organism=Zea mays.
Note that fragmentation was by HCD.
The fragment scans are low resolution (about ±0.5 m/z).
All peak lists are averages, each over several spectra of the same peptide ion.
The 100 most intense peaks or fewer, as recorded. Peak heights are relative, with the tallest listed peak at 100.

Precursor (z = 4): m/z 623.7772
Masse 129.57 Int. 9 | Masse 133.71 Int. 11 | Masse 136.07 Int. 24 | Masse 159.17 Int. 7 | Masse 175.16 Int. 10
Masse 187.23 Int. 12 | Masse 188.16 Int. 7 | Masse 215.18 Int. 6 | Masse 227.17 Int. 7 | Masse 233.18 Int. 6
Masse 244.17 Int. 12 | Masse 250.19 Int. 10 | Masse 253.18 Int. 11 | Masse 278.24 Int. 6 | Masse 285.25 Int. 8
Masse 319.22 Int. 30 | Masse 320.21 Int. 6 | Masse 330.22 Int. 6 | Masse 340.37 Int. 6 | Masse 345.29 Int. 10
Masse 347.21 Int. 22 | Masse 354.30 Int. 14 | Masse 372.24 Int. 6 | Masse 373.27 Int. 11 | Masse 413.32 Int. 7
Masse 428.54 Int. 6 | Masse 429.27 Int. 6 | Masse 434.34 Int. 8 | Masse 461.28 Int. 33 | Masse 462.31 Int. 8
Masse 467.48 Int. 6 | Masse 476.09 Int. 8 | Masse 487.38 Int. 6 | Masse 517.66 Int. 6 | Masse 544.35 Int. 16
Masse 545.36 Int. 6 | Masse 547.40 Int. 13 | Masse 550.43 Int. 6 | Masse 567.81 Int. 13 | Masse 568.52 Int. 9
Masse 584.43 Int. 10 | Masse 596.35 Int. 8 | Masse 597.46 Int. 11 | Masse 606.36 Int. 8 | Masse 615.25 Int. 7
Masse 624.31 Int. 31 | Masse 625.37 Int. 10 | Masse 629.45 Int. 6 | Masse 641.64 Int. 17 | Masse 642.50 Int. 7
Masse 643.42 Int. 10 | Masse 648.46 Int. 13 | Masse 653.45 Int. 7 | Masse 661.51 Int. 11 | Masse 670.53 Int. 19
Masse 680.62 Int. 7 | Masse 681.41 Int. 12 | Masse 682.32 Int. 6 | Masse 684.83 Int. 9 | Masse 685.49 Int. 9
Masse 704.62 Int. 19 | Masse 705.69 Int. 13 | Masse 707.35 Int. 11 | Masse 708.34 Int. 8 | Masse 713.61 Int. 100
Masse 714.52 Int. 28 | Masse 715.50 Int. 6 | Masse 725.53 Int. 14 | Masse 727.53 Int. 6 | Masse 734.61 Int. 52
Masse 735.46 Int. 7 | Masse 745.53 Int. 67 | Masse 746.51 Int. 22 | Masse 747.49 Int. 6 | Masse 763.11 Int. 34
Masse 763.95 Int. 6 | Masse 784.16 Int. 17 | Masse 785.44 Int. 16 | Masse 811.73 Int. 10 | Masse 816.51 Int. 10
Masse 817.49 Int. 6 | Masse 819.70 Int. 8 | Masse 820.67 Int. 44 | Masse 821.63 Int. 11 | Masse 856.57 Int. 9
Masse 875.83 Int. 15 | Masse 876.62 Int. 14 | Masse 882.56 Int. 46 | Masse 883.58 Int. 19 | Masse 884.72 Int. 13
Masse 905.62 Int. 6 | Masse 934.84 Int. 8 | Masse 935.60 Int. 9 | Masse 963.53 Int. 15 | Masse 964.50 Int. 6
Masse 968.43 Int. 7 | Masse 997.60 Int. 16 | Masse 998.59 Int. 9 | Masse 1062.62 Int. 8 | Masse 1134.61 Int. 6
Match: C[+57.0215]WNYTQDVGSFHDHPTLC[+57.0215]VR
Match probability: 99%
Alternative assignments: n/a
Formula: C108H154N32O33S2 | Intensity explained: 45% | Cleavages seen: 15 of 19 | Residues the ladder does not order: C1-W2, Y4-Q6, C18-V19
Fragment matches:
imm. Y	136.07
imm. W	159.17
y1+	175.16
a2+	319.22
b2+	347.21
y6++	373.27
y3+	434.34
b3+	461.28
b3+ isotope	462.31
y4+	547.40
a4+	596.35
b10-H2O++	597.46
y10++	641.64
y5+	648.46
y11++	684.83
b5-H2O+	707.35
y12++	713.61
y6-H2O+	727.53
y6+	745.53
y6+ isotope	746.51
y13++	763.11
y14++	820.67
y7+	882.56
y7+ isotope	883.58
b7+	968.43
y8+	997.60
y8+ isotope	998.59
y9+	1134.61